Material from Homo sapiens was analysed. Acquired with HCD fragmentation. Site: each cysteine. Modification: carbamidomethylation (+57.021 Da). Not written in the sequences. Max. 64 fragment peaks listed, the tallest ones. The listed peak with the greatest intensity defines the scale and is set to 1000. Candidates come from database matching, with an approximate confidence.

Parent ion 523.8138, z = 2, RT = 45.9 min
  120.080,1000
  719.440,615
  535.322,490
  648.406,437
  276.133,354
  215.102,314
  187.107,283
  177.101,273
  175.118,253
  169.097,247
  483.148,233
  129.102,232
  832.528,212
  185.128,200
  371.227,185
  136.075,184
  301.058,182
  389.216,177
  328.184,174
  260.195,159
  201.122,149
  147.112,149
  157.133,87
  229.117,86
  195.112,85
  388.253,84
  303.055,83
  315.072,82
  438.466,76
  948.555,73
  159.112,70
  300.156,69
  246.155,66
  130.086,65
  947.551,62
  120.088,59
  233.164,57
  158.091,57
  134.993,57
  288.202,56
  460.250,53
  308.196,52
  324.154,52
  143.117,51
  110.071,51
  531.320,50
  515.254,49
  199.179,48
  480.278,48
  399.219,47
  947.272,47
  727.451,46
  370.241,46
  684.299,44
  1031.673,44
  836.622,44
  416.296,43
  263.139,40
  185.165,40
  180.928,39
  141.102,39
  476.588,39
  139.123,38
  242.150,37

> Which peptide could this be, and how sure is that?
VDIAIFQLK
Est. probability: 99%
Also possible: none in contention

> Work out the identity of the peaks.
y1 = 147.112, y2 = 260.195, y3 = 388.253, y4 = 535.322, y5 = 648.406, y6 = 719.440, y7 = 832.528, y8 = 947.551, b2 = 215.102, b3 = 328.184, b4 = 399.219, y1-H2O = 129.102, y1-NH3 = 130.086, y3-H2O = 370.241, y3-NH3 = 371.227, a2 = 187.107, internal IA-CO = 157.133, internal IA = 185.128, internal DI-CO = 201.122, internal DI = 229.117, internal QL = 242.150, internal FQ = 276.133, internal DIA = 300.156, internal IFQ = 389.216, internal AIFQ = 460.250, imm(F) = 120.080, y8 iso1 = 948.555

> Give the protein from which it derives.
Aminoacyl tRNA synthase complex-interacting multifunctional protein 2 (AIMP2, Q13155), residues 237 to 245.

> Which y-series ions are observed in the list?
y1, y2, y3, y4, y5, y6, y7 and y8.

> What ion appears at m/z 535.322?
m/z 535.322, ion y4, the last 4 residues (FQLK), charge 1+.

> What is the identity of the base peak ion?
The peak at m/z 120.080 is assigned to imm(F), which represents the immonium ion of phenylalanine.